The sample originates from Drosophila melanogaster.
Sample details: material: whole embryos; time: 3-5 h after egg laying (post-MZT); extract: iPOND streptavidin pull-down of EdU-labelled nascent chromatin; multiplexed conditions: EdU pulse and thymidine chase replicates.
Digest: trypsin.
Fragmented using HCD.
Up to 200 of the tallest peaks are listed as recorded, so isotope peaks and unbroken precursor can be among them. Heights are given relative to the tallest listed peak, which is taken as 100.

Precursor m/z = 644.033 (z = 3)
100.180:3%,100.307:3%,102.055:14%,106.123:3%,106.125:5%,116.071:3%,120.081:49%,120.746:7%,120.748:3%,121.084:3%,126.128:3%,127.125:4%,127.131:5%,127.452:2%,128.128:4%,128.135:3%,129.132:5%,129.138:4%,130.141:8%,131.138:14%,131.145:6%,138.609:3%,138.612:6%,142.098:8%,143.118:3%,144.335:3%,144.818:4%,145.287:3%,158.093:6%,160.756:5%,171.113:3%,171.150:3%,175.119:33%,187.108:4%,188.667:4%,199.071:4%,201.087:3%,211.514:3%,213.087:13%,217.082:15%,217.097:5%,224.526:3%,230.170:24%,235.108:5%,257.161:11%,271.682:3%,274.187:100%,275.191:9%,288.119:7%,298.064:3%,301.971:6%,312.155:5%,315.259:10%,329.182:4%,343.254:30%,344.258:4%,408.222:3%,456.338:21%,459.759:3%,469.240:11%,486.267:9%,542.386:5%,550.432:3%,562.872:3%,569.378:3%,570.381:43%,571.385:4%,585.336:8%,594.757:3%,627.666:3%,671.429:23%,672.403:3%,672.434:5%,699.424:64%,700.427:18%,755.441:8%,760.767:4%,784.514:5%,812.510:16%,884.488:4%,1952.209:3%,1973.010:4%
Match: (tmt)-LINEIFSEAVVPDVR (99%)
Elemental formula: C85[13C]4H145N20[15N]O26
Calculated monoisotopic mass: 1929.0774 Da
Peak labels: [(102.06, "Imm-E"), (120.08, "Imm-F"), (121.08, "Imm-F M+1"), (126.13, "reporter"), (127.13, "reporter"), (127.13, "reporter"), (128.13, "reporter"), (128.14, "reporter"), (129.13, "reporter"), (129.14, "reporter"), (130.14, "reporter"), (131.14, "reporter"), (131.15, "reporter"), (143.12, "internal-AV-CO"), (158.09, "y1-NH3"), (171.11, "internal-AV"), (175.12, "y1"), (199.07, "internal-SE-H2O"), (201.09, "internal-EA"), (213.09, "internal-PD"), (217.08, "internal-SE"), (217.10, "internal-FS-H2O"), (230.17, "intact tag"), (235.11, "internal-FS"), (257.16, "y2-NH3"), (274.19, "y2"), (275.19, "y2 M+1"), (288.12, "internal-SEA"), (312.16, "internal-VPD"), (315.26, "a1"), (343.25, "b1"), (344.26, "b1 M+1"), (456.34, "b2"), (469.24, "y4-NH3"), (486.27, "y4"), (542.39, "a3"), (570.38, "b3"), (571.39, "b3 M+1"), (585.34, "y5"), (671.43, "a4"), (672.43, "a4 M+1"), (699.42, "b4"), (700.43, "b4 M+1"), (755.44, "y7"), (784.51, "a5"), (812.51, "b5"), (884.49, "y8")]